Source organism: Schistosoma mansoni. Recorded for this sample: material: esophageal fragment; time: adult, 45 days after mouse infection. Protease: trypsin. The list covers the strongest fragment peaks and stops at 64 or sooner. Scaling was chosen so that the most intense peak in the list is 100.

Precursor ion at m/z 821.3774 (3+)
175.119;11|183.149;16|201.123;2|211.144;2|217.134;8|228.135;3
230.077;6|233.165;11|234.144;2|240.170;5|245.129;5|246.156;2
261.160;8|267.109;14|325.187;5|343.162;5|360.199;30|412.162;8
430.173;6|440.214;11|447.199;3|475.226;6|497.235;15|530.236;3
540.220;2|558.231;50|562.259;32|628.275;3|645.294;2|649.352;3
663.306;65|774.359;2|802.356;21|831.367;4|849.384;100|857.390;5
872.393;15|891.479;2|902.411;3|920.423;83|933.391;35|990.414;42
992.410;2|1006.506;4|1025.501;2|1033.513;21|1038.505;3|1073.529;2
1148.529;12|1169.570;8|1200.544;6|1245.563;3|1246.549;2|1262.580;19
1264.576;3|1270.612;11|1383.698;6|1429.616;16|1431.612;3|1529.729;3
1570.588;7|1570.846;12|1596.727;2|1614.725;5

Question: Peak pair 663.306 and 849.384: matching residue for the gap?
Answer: Gap 186.078: tryptophan (W), residue mass 186.079.

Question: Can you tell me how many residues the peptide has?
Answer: A total of 21 residues.

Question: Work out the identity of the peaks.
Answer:
| m/z | ion |
|---|---|
| 175.119 | y1 |
| 246.156 | y2 |
| 360.199 | y3 |
| 475.226 | y4 |
| 562.259 | y5 |
| 663.306 | y6 |
| 849.384 | y7 |
| 920.423 | y8 |
| 1033.513 | y9 |
| 1148.529 | y10 |
| 1262.580 | y11 |
| 1529.729 | y14 |
| 267.109 | b2 |
| 430.173 | b3 |
| 558.231 | b4 |
| 802.356 | b6 |
| 933.391 | b7 |
| 990.414 | b8 |
| 1200.544 | b10 |
| 1429.616 | b12 |
| 645.294 | y6-H2O |
| 831.367 | y7-H2O |
| 902.411 | y8-H2O |
| 412.162 | b3-H2O |
| 540.220 | b4-H2O |
| 1596.727 | b14-NH3 |
| 530.236 | a4 |
| 774.359 | a6 |
| 183.149 | int(PI-CO) |
| 211.144 | int(PI) |
| 217.134 | int(PF-CO) |
| 228.135 | int(IN) |
| 230.077 | int(ND) |
| 245.129 | int(PF) |
| 325.187 | int(PIN) |
| 343.162 | int(IND) |
| 440.214 | int(PIND) |

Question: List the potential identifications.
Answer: HEYQPFMGPINDLAWTSDNAR, 99%